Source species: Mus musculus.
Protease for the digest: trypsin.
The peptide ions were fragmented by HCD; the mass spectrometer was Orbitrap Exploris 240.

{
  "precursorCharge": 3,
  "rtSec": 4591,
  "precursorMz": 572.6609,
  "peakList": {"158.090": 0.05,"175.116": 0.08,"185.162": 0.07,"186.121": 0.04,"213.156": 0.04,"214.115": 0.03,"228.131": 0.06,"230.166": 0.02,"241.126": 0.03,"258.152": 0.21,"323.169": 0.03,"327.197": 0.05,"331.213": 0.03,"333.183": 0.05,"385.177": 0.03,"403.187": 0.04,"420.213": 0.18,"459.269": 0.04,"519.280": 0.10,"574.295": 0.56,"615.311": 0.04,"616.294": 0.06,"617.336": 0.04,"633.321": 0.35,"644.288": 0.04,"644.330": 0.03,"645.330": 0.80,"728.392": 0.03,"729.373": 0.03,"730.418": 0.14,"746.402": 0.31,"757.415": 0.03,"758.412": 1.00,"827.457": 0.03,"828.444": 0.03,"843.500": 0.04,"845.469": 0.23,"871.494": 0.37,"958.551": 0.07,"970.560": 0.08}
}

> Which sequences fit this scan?
- (tmt)-TQDALIVLNVSGTR (secure)

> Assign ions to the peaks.
158.090 = y1-NH3, 175.116 = y1, 185.162 = internal IV-CO, 186.121 = internal NV-CO, 213.156 = internal IV, 214.115 = internal NV, 228.131 = internal LN, 230.166 = tag ion, 258.152 = y2-H2O, 327.197 = internal VLN, 331.213 = b1, 333.183 = y3, 403.187 = y4-NH3, 420.213 = y4, 459.269 = b2, 519.280 = y5, 574.295 = b3, 615.311 = y6-H2O, 616.294 = y6-NH3, 617.336 = a4, 633.321 = y6, 645.330 = b4, 728.392 = y7-H2O, 729.373 = y7-NH3, 730.418 = a5, 746.402 = y7, 758.412 = b5, 827.457 = y8-H2O, 828.444 = y8-NH3, 843.500 = a6, 845.469 = y8, 871.494 = b6, 958.551 = y9, 970.560 = b7